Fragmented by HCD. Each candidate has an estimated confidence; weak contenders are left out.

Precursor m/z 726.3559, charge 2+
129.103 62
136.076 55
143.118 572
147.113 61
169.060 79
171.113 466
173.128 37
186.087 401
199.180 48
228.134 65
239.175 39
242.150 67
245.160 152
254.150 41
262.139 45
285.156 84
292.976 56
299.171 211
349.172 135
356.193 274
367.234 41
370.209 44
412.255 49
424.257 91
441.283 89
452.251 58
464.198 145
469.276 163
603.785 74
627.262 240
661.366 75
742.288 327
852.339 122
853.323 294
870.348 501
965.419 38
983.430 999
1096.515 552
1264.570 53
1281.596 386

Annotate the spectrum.
147.113 y1 +K, 262.139 y2 +D, 349.172 y3 +S, 464.198 y4 +D, 627.262 y5 +Y, 742.288 y6 +D, 870.348 y7 +Q, 983.430 y8 +I, 1096.515 y9 +I, 1281.596 y11 +GQ, 171.113 b2 +AV, 228.134 b3 +G, 356.193 b4 +Q, 469.276 b5 +I, 129.103 y1-H2O, 852.339 y7-H2O, 853.323 y7-NH3, 965.419 y8-H2O, 603.785 y10-H2O 2+, 1264.570 y11-NH3, 452.251 b5-NH3, 143.118 a2, 441.283 a5, 186.087 GQ internal, 242.150 QI internal, 285.156 VGQ internal, 299.171 GQI internal, 412.255 GQII internal, 136.076 Imm-Y

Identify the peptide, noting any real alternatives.
AVGQIIQDYDSDK [confident]

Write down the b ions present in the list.
b2, b3, b4 and b5.

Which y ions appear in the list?
y1, y2, y3, y4, y5, y6, y7, y8, y9 and y11.

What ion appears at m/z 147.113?
Ion y1 is the peak at m/z 147.113: the last residue (K), charge 1+.

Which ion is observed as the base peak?
At m/z 983.430: y8, corresponding to the last 8 residues (IQDYDSDK), charge 1+.